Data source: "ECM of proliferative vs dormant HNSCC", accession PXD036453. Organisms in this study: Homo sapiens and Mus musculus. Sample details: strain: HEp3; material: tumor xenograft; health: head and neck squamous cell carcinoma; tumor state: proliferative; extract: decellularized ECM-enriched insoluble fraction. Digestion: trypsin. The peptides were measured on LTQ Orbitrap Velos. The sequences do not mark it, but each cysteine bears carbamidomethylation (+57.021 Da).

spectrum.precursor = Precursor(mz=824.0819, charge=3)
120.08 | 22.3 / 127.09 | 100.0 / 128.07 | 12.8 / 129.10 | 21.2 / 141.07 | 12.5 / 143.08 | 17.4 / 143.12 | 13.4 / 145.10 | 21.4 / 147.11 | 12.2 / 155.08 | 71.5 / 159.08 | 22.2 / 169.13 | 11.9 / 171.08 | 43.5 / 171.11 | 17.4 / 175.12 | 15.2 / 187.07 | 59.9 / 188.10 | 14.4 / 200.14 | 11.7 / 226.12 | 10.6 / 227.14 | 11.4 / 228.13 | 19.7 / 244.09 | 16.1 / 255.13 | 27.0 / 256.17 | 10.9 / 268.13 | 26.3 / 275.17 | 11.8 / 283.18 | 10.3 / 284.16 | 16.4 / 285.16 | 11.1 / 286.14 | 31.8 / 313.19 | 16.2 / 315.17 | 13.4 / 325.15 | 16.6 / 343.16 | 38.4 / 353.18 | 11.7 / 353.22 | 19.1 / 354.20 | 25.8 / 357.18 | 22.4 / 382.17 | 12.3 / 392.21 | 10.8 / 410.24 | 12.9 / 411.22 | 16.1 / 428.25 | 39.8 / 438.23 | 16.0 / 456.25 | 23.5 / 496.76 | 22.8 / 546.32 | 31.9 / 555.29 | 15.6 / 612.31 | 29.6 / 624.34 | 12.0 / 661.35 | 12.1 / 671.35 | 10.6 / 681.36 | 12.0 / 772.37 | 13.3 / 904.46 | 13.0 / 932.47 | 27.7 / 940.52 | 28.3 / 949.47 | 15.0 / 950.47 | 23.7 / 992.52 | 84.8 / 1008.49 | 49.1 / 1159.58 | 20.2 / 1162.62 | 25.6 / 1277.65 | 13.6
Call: no peptide assigned